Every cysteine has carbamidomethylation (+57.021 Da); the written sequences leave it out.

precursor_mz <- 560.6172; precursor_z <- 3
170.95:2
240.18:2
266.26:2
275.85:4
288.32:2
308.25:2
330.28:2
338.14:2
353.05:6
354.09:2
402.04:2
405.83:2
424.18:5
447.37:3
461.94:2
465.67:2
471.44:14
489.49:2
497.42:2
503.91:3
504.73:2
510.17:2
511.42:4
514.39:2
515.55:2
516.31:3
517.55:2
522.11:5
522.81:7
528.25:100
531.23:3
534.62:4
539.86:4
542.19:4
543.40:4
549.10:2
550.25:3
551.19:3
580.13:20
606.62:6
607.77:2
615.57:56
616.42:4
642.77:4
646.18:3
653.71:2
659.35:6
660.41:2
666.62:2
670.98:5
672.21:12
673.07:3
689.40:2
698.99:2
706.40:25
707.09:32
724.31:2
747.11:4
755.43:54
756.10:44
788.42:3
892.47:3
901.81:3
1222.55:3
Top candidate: AVS[Phospho]IAEKLEQENLR
Assignment confidence: almost certain
PTMs: phosphorylation on S3
Elemental formula: C68H119N20O27P
Precursor mass error: +0.4 ppm
Matched intensity: 61%
Backbone bonds with an ion: 7 of 13
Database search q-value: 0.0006
Precursor neutral mass: 1678.830 Da
Residues whose order the peaks leave open: A1-V2, E6-L8, E11-R14
Fragment ions:
mz,ion
531.23,y4
659.35,y5
330.28,y5^2
788.42,y6
580.13,y9^2
615.57,y10^2
672.21,y11^2
755.43,y12^2
338.14,b3
522.11,b5
892.47,b8
511.42,b9^2
706.40,y12-H3PO4^2
471.44,y12-H3PO4^3
240.18,b3-H3PO4
424.18,b5-H3PO4
528.25,prec-H3PO4^3
660.41,y5 M+1

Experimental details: In terms of species, the sample is from Arabidopsis thaliana. Recorded for this sample: material: guard cell protoplasts; extract: phosphopeptide enrichment (HAMMOC titania). The digesting enzyme was trypsin. MS/MS acquired on LTQ Orbitrap. Fragments were measured at unit resolution, so match them within 0.5 m/z.